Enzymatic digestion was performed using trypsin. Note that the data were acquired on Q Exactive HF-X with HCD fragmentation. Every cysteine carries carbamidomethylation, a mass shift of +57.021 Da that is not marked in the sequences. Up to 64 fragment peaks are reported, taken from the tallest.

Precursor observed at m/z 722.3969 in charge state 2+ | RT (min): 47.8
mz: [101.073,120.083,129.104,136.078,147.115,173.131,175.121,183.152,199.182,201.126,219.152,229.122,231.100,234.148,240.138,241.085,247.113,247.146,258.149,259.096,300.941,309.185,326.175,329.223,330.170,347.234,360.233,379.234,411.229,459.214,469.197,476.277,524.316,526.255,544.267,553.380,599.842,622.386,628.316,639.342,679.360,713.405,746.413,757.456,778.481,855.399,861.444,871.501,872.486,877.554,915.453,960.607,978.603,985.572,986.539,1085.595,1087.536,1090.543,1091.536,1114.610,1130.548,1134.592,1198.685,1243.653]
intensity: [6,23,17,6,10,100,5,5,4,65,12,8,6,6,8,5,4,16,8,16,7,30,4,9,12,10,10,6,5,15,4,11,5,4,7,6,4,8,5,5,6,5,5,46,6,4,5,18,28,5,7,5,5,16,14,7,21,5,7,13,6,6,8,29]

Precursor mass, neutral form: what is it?
1442.779 Da, from (m/z − 1.00728) × 2.

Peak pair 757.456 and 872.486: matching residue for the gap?
A gap of 115.030 fits aspartate (D), residue mass 115.027.

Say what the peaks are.
m/z 147.115: y1 +K
m/z 234.148: y2 +S
m/z 347.234: y3 +I
m/z 476.277: y4 +E
m/z 757.456: y7 +PAI
m/z 379.234: y7(2+)
m/z 872.486: y8 +D
m/z 985.572: y9 +I
m/z 1114.610: y10 +E
m/z 1243.653: y11 +E
m/z 201.126: b2 +TV
m/z 330.170: b3 +E
m/z 459.214: b4 +E
m/z 129.104: y1-H2O
m/z 329.223: y3-H2O
m/z 173.131: a2
m/z 229.122: internal VE
m/z 231.100: internal EE-CO
m/z 241.085: internal EE-H2O
m/z 259.096: internal EE
m/z 326.175: internal IDP
m/z 411.229: internal PAIE
m/z 524.316: internal PAIEI

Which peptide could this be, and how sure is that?
TVEEIDPAIEISK
Conf.: probable, 90%
Other candidates: none

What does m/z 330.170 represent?
m/z 330.170 is assigned as b3, that is, the first 3 residues (TVE), charge 1+.

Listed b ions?
b2, b3 and b4.